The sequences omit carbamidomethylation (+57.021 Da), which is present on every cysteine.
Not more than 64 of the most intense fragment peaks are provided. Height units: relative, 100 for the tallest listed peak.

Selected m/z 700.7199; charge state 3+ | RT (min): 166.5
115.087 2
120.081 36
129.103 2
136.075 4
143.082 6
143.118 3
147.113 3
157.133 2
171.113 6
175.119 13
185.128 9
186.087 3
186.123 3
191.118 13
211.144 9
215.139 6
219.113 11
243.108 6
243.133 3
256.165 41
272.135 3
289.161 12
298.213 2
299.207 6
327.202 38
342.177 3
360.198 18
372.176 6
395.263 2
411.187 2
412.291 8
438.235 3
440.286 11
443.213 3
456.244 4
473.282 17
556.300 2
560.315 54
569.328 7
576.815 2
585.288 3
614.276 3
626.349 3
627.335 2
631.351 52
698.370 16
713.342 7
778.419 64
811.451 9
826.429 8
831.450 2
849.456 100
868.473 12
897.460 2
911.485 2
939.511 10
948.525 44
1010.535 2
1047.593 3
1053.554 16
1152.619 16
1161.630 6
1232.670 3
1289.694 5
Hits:
1. AAIAIEELGANVVAFASLANR, probability 0.50
2. AALAIEELGANVVAFASLANR, probability 0.50
Measured neutral mass: 2099.138 Da
Interpreted peaks (first sequence): {"y8": 849.456, "y7": 778.419, "y5": 560.315, "y6": 631.351, "y9": 948.525, "b3": 256.165, "b4": 327.202, "Imm-F": 120.081, "y3": 360.198, "y4": 473.282, "b12": 1152.619, "b11": 1053.554, "b7": 698.370, "y1": 175.119, "int. AF-CO": 191.118, "y2": 289.161, "b9": 868.473, "b5": 440.286, "int. AF": 219.113, "b10": 939.511, "int. AI": 185.128, "b8": 811.451, "a5": 412.291, "b6": 569.328, "int. IE-CO": 215.139, "int. LG": 171.113, "a4": 299.207, "int. GAN": 243.108, "b2": 143.082, "int. IEE": 372.176, "y11": 1161.630, "y13": 1289.694, "int. GANV": 342.177, "y2-NH3": 272.135, "int. IE": 243.133, "y10": 1047.593, "int. AN": 186.087, "int. AIEE": 443.213, "int. LG-CO": 143.118, "y12": 1232.670, "int. AI-CO": 157.133, "a2": 115.087, "int. IAI": 298.213, "y8-H2O": 831.450}

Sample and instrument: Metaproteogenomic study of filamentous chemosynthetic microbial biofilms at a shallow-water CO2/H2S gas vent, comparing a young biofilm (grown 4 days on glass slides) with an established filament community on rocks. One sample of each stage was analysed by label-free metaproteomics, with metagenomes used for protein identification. Recorded for this sample: organism: microbial mat metagenome (Epsilon- and Gammaproteobacteria); material: filamentous microbial biofilm; setting: shallow-water marine gas vent, about 3 m depth; extract: total protein, Laemmli buffer and urea, in-gel trypsin digest; method: label-free nanoLC-MS/MS, C18, Q Exactive HF, data-dependent acquisition. Enzyme used for proteolysis: trypsin.